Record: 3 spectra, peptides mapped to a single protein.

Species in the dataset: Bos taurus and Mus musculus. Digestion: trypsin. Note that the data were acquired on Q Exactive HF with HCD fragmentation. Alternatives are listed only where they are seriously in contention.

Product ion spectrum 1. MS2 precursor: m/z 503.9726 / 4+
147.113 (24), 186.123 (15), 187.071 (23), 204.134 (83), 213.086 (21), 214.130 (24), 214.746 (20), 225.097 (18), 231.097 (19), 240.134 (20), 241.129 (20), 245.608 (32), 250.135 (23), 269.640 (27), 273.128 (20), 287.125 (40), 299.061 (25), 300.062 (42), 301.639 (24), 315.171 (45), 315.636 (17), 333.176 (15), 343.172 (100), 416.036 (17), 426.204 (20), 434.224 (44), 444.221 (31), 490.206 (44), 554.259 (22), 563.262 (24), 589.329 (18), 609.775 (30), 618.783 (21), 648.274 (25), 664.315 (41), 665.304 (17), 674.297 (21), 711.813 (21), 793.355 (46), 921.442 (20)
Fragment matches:
| m/z | ion |
|---|---|
| 343.17 | b3 |
| 204.13 | y2 |
| 793.36 | y7 |
| 434.22 | y4 |
| 490.21 | b4 |
| 664.32 | y6 |
| 287.13 | b5-18^2 |
| 245.61 | b4^2 |
| 609.78 | y11-18^2 |
| 648.27 | b6 |
| 214.13 | b2 |
| 147.11 | y1 |
| 563.26 | y5 |
| 187.07 | int. GE |
| 554.26 | y10^2 |
| 674.30 | y12-18^2 |
| 711.81 | y13^2 |
| 618.78 | y11^2 |
| 213.09 | int. ET-18 |
| 273.13 | y5-18^2 |
| 921.44 | y8 |
| 231.10 | int. ET |
| 315.64 | b6-18^2 |
| 333.18 | y3 |
| 186.12 | y2-18 |
Leading candidate: RGEM(+15.99)TGEEGEKETETEGK
How sure: 99%
Close rivals: n/a

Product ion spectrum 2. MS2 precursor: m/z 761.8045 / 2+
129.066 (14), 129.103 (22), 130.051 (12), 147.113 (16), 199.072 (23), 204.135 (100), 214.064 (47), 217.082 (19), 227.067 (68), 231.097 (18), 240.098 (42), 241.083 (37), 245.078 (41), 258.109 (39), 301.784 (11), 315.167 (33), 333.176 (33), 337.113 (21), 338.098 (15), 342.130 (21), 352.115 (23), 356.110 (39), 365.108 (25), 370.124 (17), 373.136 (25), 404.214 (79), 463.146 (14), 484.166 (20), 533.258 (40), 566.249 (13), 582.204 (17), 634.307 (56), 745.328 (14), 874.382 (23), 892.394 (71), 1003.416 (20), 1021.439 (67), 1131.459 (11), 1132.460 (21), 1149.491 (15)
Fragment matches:
| m/z | ion |
|---|---|
| 204.14 | y2 |
| 404.21 | y4 |
| 892.39 | y8 |
| 227.07 | b2-18 |
| 1021.44 | y9 |
| 634.31 | y6 |
| 240.10 | int. EQ-18 |
| 245.08 | b2 |
| 533.26 | y5 |
| 356.11 | b3-18 |
| 258.11 | int. EQ |
| 315.17 | y3-18 |
| 333.18 | y3 |
| 373.14 | int. DEQ |
| 874.38 | y8-18 |
| 129.10 | y1-18 |
| 1132.46 | y10-17 |
| 1003.42 | y9-18 |
| 484.17 | b4-18 |
| 217.08 | a2 |
| 231.10 | int. ET |
| 147.11 | y1 |
| 1149.49 | y10 |
| 566.25 | y10-18^2 |
Leading candidate: EDEQEEETEAEGK
How sure: 99%
Close rivals: n/a

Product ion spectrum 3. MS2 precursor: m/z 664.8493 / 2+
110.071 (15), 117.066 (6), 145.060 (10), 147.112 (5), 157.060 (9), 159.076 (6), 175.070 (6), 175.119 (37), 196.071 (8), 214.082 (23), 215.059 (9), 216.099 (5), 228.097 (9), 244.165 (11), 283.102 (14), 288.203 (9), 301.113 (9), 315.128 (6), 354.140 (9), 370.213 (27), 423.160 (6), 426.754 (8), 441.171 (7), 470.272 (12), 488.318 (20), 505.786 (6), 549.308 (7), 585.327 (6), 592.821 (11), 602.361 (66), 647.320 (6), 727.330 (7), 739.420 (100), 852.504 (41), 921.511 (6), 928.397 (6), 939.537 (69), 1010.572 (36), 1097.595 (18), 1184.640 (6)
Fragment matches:
| m/z | ion |
|---|---|
| 739.42 | y6 |
| 939.54 | y8 |
| 602.36 | y5 |
| 852.50 | y7 |
| 175.12 | y1 |
| 1010.57 | y9 |
| 370.21 | y6^2 |
| 214.08 | b3-18 |
| 488.32 | y4 |
| 1097.60 | y10 |
| 110.07 | imm. H |
| 470.27 | y8^2 |
| 592.82 | y11^2 |
| 145.06 | b2 |
| 288.20 | y2 |
| 301.11 | b4-18 |
| 157.06 | int. SS-18 |
| 426.75 | y7^2 |
| 549.31 | y10^2 |
| 727.33 | b8 |
| 505.79 | y9^2 |
| 1184.64 | y11 |
| 175.07 | int. SS |
| 117.07 | a2 |
| 159.08 | int. SA |
Leading candidate: GSSSASLHNSIIR
How sure: 99%
Close rivals: n/a

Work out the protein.
Sodium/potassium/calcium exchanger 1 (Slc24a1, Q91WD8, Mus musculus).

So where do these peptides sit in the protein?
GSSSASLHNSIIR (623-635), RGEMTGEEGEKETETEGK (719-736), EDEQEEETEAEGK (750-762).

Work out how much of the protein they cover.
They cover 44 of 1130 residues (4%).